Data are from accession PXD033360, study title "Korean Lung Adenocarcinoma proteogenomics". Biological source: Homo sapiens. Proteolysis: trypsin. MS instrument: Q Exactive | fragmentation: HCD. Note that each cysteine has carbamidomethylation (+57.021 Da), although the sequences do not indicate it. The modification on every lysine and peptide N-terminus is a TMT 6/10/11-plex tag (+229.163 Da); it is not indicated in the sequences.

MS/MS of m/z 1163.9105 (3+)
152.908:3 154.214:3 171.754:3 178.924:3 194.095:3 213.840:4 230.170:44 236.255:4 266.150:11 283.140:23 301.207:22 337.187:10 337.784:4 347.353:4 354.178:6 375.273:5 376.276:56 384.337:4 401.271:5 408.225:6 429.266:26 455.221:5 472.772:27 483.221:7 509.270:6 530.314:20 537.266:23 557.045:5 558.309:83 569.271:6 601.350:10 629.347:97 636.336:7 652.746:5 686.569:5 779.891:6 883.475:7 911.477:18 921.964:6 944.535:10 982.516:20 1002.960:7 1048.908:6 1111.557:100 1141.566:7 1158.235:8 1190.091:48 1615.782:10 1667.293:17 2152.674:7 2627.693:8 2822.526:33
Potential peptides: {"AQEAPGQAEPPAAAEVQGAGNENEPREADK": "high, 90%"}
Modifications: only the fixed ones
Chemical formula: C140[13C]8H235N41[15N]2O54
Matched intensity: 82%
Organism: Homo sapiens
Residues whose order the peaks leave open: P5-Q7, P11-E15, V16-Q17, A19-E24, P25-D29
Fragment annotation:
intact tag 230.17
PPA internal 266.15
PGQ internal 283.14
b1 301.21
y4-H2O++ 337.19
APGQ internal 354.18
y1 376.28
a2 401.27
PPAAA internal 408.23
b2 429.27
y6++ 472.77
PGQAE internal 483.22
a3 530.31
PPAAAE internal 537.27
b3 558.31
PREAD internal 569.27
a4 601.35
b4 629.35
y12++ 779.89
b7 911.48
y15++ 921.96
y6 944.54
b8 982.52
b9 1111.56
y20++ 1141.57
precursor-NH3+++ 1158.24
y21++ 1190.09
y13 1615.78